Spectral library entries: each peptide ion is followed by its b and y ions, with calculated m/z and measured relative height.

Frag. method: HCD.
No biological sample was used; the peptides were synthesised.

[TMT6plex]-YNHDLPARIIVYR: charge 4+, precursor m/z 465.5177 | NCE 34
175.119 13 y1
322.671 19 b3^2
329.875 2 y8^3
338.182 4 y2
380.185 63 b4^2
393.234 10 b1
399.551 2 b8^3
410.264 8 y6^2
436.727 6 b5^2
437.251 7 y3
445.782 5 y7^2
451.598 11 y11^3
489.612 1 y12^3
494.309 100 y8^2
507.276 49 b2
550.335 8 y4
550.851 62 y9^2
608.364 42 y10^2
644.335 1 b3
663.419 6 y5
676.893 2 y11^2
711.906 1 b10^2
759.362 3 b4
761.441 1 b11^2
872.446 1 b5

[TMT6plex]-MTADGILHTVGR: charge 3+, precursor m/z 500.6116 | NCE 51
175.119 38 y1
232.140 13 y2
285.161 4 y5^2
331.209 19 y3
361.211 45 b1
432.257 44 y4
462.258 44 b2
533.295 28 b3
569.315 17 y5
570.312 4 y11^2
648.322 100 b4
682.399 6 y6
705.344 60 b5
818.428 4 b6
852.505 2 y8

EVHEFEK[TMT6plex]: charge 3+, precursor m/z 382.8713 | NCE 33
188.642 1 y1^2
366.177 8 b3
376.276 100 y1
495.220 5 b4
505.318 16 y2
642.288 1 b5
652.387 3 y3
781.429 3 y4

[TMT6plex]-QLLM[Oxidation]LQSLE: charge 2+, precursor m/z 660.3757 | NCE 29
148.060 18 y1
261.145 24 y2
348.177 9 y3
358.229 6 b1
471.313 12 b2
476.235 4 y4
584.397 43 b3
589.319 1 y5
731.432 100 b4
844.516 57 b5
972.575 43 b6
1059.607 29 b7
1172.691 1 b8

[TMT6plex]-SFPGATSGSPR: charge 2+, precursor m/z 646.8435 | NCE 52
175.119 39 y1
272.172 30 y2
317.202 100 b1
359.204 3 y3
416.225 7 y4
464.271 41 b2
503.257 6 y5
561.323 1 b3
604.305 2 y6
618.345 29 b4
675.342 2 y7
689.382 8 b5
732.363 5 y8
790.430 1 b6
829.416 6 y9

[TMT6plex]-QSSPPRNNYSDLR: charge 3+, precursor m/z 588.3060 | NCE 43
175.119 26 y1
288.203 100 y2
358.229 9 b1
403.230 1 y3
441.753 3 b6^2
445.261 8 b2
490.262 2 y4
498.775 1 b7^2
532.293 18 b3
555.796 4 b8^2
616.313 1 y10^2
637.328 1 b9^2
653.325 2 y5
680.844 2 b10^2
738.357 21 b11^2
767.368 2 y6
881.411 2 y7

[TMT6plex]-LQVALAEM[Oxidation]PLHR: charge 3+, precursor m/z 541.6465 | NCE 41
175.119 34 y1
261.661 8 y4^2
312.178 15 y2
335.179 2 y5^2
343.254 23 b1
425.262 8 y3
471.313 97 b2
522.315 68 y4
570.381 84 b3
641.418 100 b4
669.350 7 y5
754.502 31 b5
798.393 5 y6
825.540 12 b6
869.430 6 y7
954.582 6 b7
982.514 2 y8

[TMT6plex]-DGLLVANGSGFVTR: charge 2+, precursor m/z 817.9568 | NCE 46
175.119 60 y1
276.167 9 y2
345.197 55 b1
375.235 6 y3
402.219 73 b2
515.303 100 b3
522.303 3 y4
579.325 6 y5
628.387 91 b4
666.357 3 y6
723.378 5 y7
727.455 36 b5
798.492 13 b6
837.421 3 y8
908.458 7 y9
912.535 4 b7
969.557 2 b8
1007.527 5 y10
1056.589 2 b9
1113.610 2 b10
1120.611 2 y11
1290.716 8 y13

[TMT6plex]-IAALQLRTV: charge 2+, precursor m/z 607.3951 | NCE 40
118.086 7 y1
219.134 23 y2
343.254 61 b1
375.235 11 y3
414.291 41 b2
485.328 100 b3
488.319 7 y4
498.332 35 b7^2
548.856 23 b8^2
598.413 83 b4
616.378 8 y5
726.471 70 b5
729.462 9 y6
800.499 14 y7
839.555 12 b6
871.536 45 y8

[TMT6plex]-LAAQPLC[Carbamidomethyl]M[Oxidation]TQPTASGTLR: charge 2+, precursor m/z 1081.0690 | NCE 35
175.119 17 y1
288.203 3 y2
343.254 53 b1
389.251 1 y3
414.291 63 b2
446.272 7 y4
485.328 71 b3
516.278 2 y10^2
533.304 6 y5
604.341 8 y6
613.387 100 b4
705.389 2 y7
710.440 3 b5
802.442 33 y8
823.524 14 b6
930.500 16 y9
983.555 10 b7
1031.548 13 y10
1130.590 1 b8
1178.583 1 y11
1231.638 2 b9
1338.614 1 y12
1359.696 2 b10
1548.751 9 y14
1818.884 1 y17

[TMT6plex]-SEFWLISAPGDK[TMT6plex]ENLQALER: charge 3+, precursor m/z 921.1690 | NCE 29
175.119 29 y1
446.245 29 b2
593.313 29 b3
665.388 100 y9^2
779.393 57 b4
799.939 71 y12^2
835.457 14 y13^2
878.973 43 y14^2
892.477 71 b5
935.515 29 y15^2
992.057 29 y16^2
1005.561 29 b6
1092.593 29 b7
1163.630 14 b8
1294.194 14 b19^2
1432.731 14 b11
1598.870 29 y12

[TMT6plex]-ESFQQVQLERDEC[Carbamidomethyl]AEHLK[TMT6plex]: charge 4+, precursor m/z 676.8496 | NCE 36
313.713 48 y3^2
359.213 12 b1
376.276 97 y1
378.234 3 y4^2
413.753 3 y5^2
446.245 15 b2
462.905 4 y9^3
489.360 99 y2
493.768 7 y6^2
505.919 1 y10^3
558.289 5 y7^2
593.313 35 b3
619.323 4 y13^3
626.419 29 y3
693.854 4 y9^2
721.372 32 b4
737.896 4 b10^2
739.346 17 b16^3
755.461 8 y4
758.375 7 y10^2
777.041 4 b17^3
782.729 2 y17^3
795.410 16 b11^2
814.917 15 y11^2
849.430 43 b5
859.931 19 b12^2
878.946 28 y12^2
928.480 13 y13^2
939.946 23 b13^2
948.499 12 b6
975.465 34 b14^2
992.510 7 y14^2
1039.986 100 b15^2
1056.539 4 y15^2
1076.557 6 b7
1108.516 4 b16^2
1318.684 3 b9

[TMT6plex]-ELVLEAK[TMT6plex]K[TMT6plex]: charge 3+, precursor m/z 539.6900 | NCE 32
359.213 53 b1
367.270 8 y2^2
376.276 26 y1
402.789 100 y3^2
467.310 22 y4^2
472.297 26 b2
523.852 45 y5^2
571.365 30 b3
573.387 45 y6^2
621.397 21 b7^2
629.929 78 y7^2
684.449 16 b4
733.534 4 y2
804.571 7 y3
813.492 41 b5
884.529 6 b6
933.613 7 y4
1046.697 7 y5